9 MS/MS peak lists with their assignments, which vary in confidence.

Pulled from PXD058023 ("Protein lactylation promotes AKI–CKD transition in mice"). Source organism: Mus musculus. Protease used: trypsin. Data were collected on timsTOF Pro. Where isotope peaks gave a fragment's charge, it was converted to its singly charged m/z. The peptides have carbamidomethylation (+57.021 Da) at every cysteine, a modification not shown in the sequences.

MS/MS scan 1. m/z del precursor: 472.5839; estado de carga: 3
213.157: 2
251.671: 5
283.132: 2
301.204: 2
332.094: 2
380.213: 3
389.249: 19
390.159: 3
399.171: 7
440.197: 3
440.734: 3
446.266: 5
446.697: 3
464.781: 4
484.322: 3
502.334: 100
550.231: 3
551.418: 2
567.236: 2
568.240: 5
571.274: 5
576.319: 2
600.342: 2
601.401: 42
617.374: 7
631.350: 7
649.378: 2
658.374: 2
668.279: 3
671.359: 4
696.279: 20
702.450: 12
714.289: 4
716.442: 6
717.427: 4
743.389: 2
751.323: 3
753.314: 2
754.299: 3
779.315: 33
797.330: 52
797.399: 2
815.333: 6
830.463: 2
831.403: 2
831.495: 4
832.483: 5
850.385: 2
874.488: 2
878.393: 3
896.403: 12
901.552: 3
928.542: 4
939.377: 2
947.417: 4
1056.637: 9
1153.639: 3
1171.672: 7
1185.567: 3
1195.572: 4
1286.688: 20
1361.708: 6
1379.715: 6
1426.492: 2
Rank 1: EDDKPETVIK(+86.04)R (90%)
Formula: C60H102N16O23 | Monoisotopic mass: 1414.7304 Da | Share of listed intensity explained: 67% | Backbone bonds with an ion: 9 of 10
Ion assignments: 389.249 y2; 502.334 y3; 251.671 y3 2+; 601.401 y4; 301.204 y4 2+; 702.450 y5; 831.495 y6; 928.542 y7; 464.781 y7 2+; 1056.637 y8; 1171.672 y9; 1286.688 y10; 714.289 b6; 815.333 b7; 484.322 y3-H2O; 1153.639 y9-H2O; 567.236 b5-H2O; 696.279 b6-H2O; 797.330 b7-H2O; 399.171 b7-H2O 2+; 896.403 b8-H2O; 213.157 int. VI

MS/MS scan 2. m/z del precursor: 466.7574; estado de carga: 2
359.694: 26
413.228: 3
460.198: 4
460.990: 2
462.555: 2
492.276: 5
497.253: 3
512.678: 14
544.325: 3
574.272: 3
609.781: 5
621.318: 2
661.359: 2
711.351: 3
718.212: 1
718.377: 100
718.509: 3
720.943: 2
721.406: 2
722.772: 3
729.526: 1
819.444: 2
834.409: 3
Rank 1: TIPEK(+70.04)M(+15.99)K (60%); else TIPEKM(+15.99)K(+70.04) (20%)
Ion assignments (first sequence): 492.276 y3; 621.318 y4; 718.377 y5; 359.694 y5 2+

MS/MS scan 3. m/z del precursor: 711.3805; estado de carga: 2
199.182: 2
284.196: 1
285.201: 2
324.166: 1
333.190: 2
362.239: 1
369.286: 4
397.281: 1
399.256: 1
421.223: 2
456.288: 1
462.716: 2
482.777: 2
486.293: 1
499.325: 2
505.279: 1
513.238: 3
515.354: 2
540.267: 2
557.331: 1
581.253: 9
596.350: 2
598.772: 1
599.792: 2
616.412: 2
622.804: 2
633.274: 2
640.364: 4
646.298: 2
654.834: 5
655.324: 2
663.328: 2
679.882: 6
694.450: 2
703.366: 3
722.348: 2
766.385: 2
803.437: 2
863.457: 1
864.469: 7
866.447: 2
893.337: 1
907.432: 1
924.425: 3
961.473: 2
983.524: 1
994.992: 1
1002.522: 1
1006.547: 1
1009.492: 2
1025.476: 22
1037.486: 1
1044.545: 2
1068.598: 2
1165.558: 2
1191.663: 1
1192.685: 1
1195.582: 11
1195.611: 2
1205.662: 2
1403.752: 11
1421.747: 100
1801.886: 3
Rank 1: LLGITK(+86.04)ECVM(+15.99)R (90%)
Formula: C60H108N16O19S2 | Monoisotopic mass: 1420.7418 Da | Share of listed intensity explained: 64% | Backbone bonds with an ion: 7 of 10
Ion assignments: 421.223 y3; 581.253 y4; 924.425 y6; 462.716 y6 2+; 1025.476 y7; 513.238 y7 2+; 1195.582 y9; 654.834 y10 2+; 284.196 b3; 397.281 b4; 646.298 y5-CH4SO; 961.473 y7-CH4SO; 694.450 b6-H2O; 983.524 b8-H2O; 199.182 a2; 369.286 a4; 1421.747 precursor; 486.293 int. GITK(+86.04)

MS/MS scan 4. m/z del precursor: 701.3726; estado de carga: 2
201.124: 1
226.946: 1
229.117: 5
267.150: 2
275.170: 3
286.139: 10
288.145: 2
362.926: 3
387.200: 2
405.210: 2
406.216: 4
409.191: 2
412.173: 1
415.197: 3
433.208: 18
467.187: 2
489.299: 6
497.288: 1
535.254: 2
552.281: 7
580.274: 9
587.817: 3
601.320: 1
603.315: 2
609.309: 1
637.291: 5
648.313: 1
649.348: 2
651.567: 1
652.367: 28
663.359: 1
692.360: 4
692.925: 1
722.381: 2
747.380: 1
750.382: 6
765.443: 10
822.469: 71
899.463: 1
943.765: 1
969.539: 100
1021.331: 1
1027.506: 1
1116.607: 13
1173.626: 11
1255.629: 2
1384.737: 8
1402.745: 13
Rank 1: DLGFFGIYK(+86.04)GAK (90%)
Formula: C68H100N14O18 | Monoisotopic mass: 1400.7340 Da | Share of listed intensity explained: 83% | Backbone bonds with an ion: 9 of 11
Ion assignments: 275.170 y3; 489.299 y4; 652.367 y5; 765.443 y6; 822.469 y7; 969.539 y8; 1116.607 y9; 1173.626 y10; 229.117 b2; 286.139 b3; 433.208 b4; 580.274 b5; 637.291 b6; 750.382 b7; 1255.629 b11; 415.197 b4-H2O; 201.124 a2; 405.210 a4; 552.281 a5; 722.381 a7; 692.360 precursor-H2O 2+

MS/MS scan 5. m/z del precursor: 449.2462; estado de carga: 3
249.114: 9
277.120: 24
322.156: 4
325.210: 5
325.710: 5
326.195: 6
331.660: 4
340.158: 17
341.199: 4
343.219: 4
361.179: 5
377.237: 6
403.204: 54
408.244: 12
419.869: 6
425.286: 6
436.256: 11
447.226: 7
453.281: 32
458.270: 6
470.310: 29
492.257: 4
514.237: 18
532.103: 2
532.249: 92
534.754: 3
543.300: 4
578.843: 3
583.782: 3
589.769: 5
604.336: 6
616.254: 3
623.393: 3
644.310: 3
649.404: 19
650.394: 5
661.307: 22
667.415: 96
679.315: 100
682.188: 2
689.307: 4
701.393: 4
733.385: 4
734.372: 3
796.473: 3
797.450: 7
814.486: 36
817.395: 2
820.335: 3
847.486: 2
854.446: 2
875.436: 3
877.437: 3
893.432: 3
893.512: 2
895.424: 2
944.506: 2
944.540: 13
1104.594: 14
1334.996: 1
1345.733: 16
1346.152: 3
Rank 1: KNPIK(+86.04)FEGGNR (40%)
Ion assignments: 403.204 y4; 532.249 y5; 679.315 y6; 340.158 y6 2+; 893.432 y7; 447.226 y7 2+; 453.281 b4; 667.415 b5; 814.486 b6; 514.237 y5-H2O; 661.307 y6-H2O; 875.436 y7-H2O; 543.300 y9-H2O 2+; 436.256 b4-NH3; 649.404 b5-H2O; 650.394 b5-NH3; 325.210 b5-H2O 2+; 796.473 b6-H2O; 797.450 b6-NH3; 492.257 b8-NH3 2+; 425.286 a4; 277.120 int. FE; 604.336 int. IK(+86.04)FE

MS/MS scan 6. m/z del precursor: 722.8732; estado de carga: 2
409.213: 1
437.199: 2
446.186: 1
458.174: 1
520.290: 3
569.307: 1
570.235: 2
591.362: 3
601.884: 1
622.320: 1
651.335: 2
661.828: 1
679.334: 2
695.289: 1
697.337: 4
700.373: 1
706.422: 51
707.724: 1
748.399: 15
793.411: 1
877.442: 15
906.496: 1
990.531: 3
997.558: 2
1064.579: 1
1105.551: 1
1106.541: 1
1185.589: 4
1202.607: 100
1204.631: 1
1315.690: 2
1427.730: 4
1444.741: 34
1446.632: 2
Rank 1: ELPDLEDLMK(+86.04)R (90%)
Formula: C62H105N15O22S | Monoisotopic mass: 1443.7279 Da | Share of listed intensity explained: 57% | Backbone bonds with an ion: 7 of 10
Ion assignments: 520.290 y3; 748.399 y5; 877.442 y6; 990.531 y7; 1105.551 y8; 1202.607 y9; 1315.690 y10; 697.337 b6; 1185.589 y9-NH3; 437.199 b4-H2O; 679.334 b6-H2O; 570.235 int. PDLED

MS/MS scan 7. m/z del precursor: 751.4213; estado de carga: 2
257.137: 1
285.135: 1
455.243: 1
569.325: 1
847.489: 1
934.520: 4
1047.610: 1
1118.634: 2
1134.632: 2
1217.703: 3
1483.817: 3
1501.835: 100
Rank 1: HFVALSTNTAK(+86.04)VK (35%)
Ion assignments: 847.489 y7; 934.520 y8; 1047.610 y9; 1118.634 y10; 1217.703 y11; 285.135 b2; 455.243 b4; 257.137 a2; 1501.835 precursor

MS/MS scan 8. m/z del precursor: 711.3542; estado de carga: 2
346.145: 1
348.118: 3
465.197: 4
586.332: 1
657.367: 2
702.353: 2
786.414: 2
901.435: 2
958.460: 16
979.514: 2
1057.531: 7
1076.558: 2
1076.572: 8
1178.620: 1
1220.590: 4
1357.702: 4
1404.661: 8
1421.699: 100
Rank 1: M(+15.99)PTPPSYK(+86.04)VGDK (25%); else M(+15.99)PTPPSYKVGDK(+86.04) (10%)
Ion assignments (first sequence): 979.514 y8; 1076.558 y9; 346.145 b3; 702.353 precursor-H2O 2+; 1421.699 precursor

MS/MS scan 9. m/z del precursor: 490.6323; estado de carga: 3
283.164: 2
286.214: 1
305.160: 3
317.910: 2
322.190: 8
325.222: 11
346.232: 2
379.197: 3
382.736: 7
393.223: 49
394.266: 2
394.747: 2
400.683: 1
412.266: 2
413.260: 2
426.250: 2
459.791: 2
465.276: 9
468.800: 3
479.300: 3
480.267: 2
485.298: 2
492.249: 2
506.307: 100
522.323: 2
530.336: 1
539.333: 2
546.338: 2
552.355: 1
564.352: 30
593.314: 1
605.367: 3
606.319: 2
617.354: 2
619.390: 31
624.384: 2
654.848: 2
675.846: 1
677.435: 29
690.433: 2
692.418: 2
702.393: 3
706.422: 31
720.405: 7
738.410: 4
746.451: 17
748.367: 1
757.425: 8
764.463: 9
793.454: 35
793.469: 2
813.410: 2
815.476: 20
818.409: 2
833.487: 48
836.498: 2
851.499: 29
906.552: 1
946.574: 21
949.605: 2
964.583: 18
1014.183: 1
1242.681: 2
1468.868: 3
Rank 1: LHK(+86.04)VISSILAFR (90%)
Formula: C69H116N18O17 | Monoisotopic mass: 1468.8766 Da | Share of listed intensity explained: 80% | Backbone bonds with an ion: 8 of 11
Ion assignments: 322.190 y2; 393.223 y3; 506.307 y4; 619.390 y5; 706.422 y6; 793.454 y7; 906.552 y8; 465.276 b3; 564.352 b4; 677.435 b5; 764.463 b6; 382.736 b6 2+; 851.499 b7; 426.250 b7 2+; 964.583 b8; 539.333 b9 2+; 305.160 y2-NH3; 546.338 b4-H2O; 746.451 b6-H2O; 833.487 b7-H2O; 946.574 b8-H2O; 530.336 b9-H2O 2+